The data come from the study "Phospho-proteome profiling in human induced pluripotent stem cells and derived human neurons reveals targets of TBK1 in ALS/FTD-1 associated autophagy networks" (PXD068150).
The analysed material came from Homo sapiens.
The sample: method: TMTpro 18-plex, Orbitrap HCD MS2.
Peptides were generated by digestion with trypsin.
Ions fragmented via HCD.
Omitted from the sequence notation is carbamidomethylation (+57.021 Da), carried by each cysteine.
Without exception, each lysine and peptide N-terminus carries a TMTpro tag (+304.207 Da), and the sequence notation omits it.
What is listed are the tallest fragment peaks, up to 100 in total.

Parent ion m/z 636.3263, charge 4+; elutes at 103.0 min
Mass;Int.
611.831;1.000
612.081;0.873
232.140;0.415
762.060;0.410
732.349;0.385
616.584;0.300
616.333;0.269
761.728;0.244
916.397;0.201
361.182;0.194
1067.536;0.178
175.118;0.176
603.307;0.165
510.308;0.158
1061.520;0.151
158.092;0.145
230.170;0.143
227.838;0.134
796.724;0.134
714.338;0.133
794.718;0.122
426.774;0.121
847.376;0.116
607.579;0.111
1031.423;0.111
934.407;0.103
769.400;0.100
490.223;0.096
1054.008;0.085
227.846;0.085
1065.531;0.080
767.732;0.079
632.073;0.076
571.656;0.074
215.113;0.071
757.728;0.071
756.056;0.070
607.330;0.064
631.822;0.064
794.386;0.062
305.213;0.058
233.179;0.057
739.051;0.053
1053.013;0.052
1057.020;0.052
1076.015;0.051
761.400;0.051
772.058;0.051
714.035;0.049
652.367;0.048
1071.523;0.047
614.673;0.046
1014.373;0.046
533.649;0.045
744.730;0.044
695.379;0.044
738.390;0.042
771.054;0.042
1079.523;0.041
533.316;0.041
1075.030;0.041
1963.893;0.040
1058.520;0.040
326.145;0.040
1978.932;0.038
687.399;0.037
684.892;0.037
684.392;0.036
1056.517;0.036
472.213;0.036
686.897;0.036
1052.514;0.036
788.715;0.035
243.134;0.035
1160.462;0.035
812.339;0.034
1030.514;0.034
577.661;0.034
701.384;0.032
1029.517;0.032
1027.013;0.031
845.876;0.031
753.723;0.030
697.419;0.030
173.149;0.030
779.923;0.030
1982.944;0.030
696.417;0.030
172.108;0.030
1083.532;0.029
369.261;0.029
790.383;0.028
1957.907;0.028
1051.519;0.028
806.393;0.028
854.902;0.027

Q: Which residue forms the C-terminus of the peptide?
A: Arginine, i.e. R.

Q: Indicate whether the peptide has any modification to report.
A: Yes. Modification list: phosphorylation on S6.

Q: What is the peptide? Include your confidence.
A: KDKEDS[+79.9663]DELEEGR
Confidence: very strong
Other candidates: -

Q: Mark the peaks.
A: {"175.118": "y1", "232.140": "y2", "361.182": "y3", "490.223": "y4", "603.307": "y5", "732.349": "y6", "847.376": "y7", "1014.373": "y8", "845.876": "y11 2+", "369.261": "b1 2+", "426.774": "b2 2+", "510.308": "b5 3+", "771.054": "b11 3+", "158.092": "y1-NH3", "215.113": "y2-NH3", "472.213": "y4-H2O", "714.338": "y6-H2O", "916.397": "y8-H3PO4", "1031.423": "y9-H3PO4", "1160.462": "y10-H3PO4", "611.831": "p-H3PO4 4+", "631.822": "p-H2O 4+", "632.073": "p-NH3 4+", "305.213": "tag ion", "612.081": "p-H3PO4 4+ M+1"}

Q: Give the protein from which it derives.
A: REST corepressor 2 (RCOR2, Q8IZ40), residues 197 to 209.

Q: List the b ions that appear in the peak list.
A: b1, b2, b5 and b11.

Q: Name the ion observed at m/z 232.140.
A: m/z 232.140 is y2: the last 2 residues (GR), charge 1+.